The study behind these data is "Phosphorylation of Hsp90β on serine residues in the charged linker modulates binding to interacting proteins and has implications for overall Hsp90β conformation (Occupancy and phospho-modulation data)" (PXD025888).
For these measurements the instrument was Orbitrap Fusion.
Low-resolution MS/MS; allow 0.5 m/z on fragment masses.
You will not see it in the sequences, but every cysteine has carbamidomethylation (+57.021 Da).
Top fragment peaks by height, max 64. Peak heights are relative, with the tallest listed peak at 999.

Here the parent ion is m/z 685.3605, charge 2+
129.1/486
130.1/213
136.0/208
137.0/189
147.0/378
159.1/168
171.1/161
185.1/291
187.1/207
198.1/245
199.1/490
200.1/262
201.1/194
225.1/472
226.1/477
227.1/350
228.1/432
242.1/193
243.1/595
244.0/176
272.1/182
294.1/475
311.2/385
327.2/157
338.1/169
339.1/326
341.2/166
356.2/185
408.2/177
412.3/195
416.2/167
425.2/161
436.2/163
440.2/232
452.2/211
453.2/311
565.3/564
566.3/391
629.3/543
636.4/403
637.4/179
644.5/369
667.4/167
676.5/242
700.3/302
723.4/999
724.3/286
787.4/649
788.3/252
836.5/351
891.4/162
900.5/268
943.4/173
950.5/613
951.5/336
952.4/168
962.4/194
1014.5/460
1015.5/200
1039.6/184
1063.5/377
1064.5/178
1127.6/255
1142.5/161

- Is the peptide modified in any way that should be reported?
  Yes - oxidation on M10 and a heavy SILAC label on R12.

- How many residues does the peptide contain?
  A total of 12 residues.

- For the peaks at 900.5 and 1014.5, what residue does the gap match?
  It works out to 114.0, which fits asparagine (N) (residue mass 114.0).

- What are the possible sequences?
  QNINLSAPIM[Oxidation]SR[Label:13C(6)15N(4)]
Probability: 0.99

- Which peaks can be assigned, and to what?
  723.4: b7-18; 787.4: y7; 243.1: b2; 565.3: b5-18; 629.3: y5; 226.1: b2-17; 225.1: b2-18; 1014.5: y9; 339.1: b3-17; 453.2: b4-17; 700.3: y6; 185.1: y1; 900.5: y8; 1127.6: y10; 788.3: y7 iso1; 676.5: parent-18^2+; 452.2: b4-18; 1015.5: y9 iso1; 356.2: b3; 272.1: y2; 338.1: b3-18

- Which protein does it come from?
  DNA replication licensing factor MCM6 (MCM6, Q14566), residues 518 to 529.

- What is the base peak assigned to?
  Assignment for m/z 723.4: b7-18, i.e. the first 7 residues (QNINLSA), charge 1+ after loss of water.